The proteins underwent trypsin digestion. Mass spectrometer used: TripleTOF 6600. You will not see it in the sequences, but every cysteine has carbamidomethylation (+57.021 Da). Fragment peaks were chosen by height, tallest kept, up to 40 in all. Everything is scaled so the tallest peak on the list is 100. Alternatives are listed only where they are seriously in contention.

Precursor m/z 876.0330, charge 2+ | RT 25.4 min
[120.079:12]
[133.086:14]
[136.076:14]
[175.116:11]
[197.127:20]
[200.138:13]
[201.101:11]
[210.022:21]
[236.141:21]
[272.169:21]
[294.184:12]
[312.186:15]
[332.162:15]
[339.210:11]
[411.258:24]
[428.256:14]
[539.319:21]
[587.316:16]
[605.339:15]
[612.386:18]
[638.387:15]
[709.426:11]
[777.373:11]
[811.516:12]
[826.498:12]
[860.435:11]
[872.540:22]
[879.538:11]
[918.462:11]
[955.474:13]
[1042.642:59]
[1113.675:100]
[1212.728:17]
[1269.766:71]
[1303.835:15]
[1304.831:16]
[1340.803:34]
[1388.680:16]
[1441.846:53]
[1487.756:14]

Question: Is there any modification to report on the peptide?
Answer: No, none to report.

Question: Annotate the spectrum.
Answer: 175.116 y1; 272.169 y2; 428.256 y4; 612.386 y6; 872.540 y8; 1042.642 y10; 1113.675 y11; 1212.728 y12; 1269.766 y13; 1340.803 y14; 1441.846 y15; 826.498 y17++; 197.127 b2; 411.258 b4; 539.319 b6; 638.387 b7; 709.426 b8; 879.538 b10; 120.079 immonium F

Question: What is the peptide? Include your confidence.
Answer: VPITAGVAGLFLALGVPR
Probability correct: 0.99